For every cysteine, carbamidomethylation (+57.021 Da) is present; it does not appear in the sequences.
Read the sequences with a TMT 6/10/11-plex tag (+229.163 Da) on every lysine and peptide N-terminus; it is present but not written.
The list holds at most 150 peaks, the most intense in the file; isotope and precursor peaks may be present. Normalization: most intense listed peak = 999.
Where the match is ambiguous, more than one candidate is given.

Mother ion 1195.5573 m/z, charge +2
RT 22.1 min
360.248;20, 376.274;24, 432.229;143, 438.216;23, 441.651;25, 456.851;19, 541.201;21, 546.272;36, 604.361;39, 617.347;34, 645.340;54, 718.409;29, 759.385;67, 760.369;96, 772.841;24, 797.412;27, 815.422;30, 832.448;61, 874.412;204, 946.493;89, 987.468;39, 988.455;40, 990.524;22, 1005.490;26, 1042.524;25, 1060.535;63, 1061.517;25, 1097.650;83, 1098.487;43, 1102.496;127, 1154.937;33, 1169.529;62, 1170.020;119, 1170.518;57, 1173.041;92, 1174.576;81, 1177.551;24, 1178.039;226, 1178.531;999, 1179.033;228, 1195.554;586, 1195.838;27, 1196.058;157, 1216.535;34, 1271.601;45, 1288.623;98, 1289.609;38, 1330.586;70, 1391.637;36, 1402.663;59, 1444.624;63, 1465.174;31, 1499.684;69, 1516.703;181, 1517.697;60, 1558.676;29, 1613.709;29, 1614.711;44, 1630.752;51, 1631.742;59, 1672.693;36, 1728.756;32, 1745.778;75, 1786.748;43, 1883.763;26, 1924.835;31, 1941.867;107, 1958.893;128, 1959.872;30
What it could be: unidentified
Observed mass: 2389.100 Da

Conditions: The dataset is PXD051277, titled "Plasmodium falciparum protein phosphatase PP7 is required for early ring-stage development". organism=Plasmodium falciparum 3D7. Experimental condition: strain: 3D7 DiCre PP7-HA:loxP; material: schizonts (saponin-lysed parasite pellet); medium: RPMI 1640 with Albumax II in human erythrocytes; extract: SMOAC phosphopeptide enrichment, basic reversed-phase fractionation; tmt channels: vehicle (DMSO) vs rapamycin-induced PP7 disruption, 5 each; fraction: fraction 4. For digestion, trypsin was used. Note that the data were acquired on Orbitrap Eclipse with CID fragmentation.